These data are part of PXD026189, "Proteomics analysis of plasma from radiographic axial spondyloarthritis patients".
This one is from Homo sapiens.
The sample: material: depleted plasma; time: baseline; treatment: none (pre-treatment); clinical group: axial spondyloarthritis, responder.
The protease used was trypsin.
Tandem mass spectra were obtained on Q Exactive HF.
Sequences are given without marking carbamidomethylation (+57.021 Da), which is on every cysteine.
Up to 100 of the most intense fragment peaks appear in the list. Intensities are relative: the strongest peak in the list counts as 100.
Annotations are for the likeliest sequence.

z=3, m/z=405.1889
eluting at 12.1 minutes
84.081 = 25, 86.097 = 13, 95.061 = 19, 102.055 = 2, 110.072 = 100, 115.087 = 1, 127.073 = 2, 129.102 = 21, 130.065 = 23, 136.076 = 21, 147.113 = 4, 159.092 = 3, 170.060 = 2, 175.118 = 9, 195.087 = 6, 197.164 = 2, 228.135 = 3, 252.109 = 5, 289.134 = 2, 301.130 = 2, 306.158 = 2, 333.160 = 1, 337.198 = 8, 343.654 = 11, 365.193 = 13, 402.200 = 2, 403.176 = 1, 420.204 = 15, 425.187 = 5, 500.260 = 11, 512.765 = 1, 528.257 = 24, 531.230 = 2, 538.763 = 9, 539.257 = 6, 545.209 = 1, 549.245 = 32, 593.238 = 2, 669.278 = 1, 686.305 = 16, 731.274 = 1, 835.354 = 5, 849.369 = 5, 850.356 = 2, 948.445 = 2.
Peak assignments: y1 +R = 175.12, y2 +M = 306.16, y3 +N = 420.20, y4 +E = 549.25, y5 +H = 686.31, y5 2+ = 343.65, y6 +Y = 849.37, y6 2+ = 425.19, b2 +HG = 195.09, b3 +G = 252.11, b4 +L = 365.19, b5 +Y = 528.26, b6 2+ +H = 333.16, y2-NH3 = 289.13, y3-NH3 = 403.18, y4-H2O = 531.23, y5-NH3 = 669.28, a4 = 337.20, a5 = 500.26, int(GGL) = 228.14, int(YH) = 301.13, imm(L/I) = 86.10, imm(E) = 102.06, imm(H) = 110.07, imm(Y) = 136.08
Candidates:
#1 HGGLYHENMR (prob. 99%)
Mods: none; Bonds covered: 8 of 9; Source protein: Complement factor H (CFH, P08603); Protein's organism: Homo sapiens; Measured neutral mass: 1212.545 Da; Residues whose order the peaks leave open: H1-G2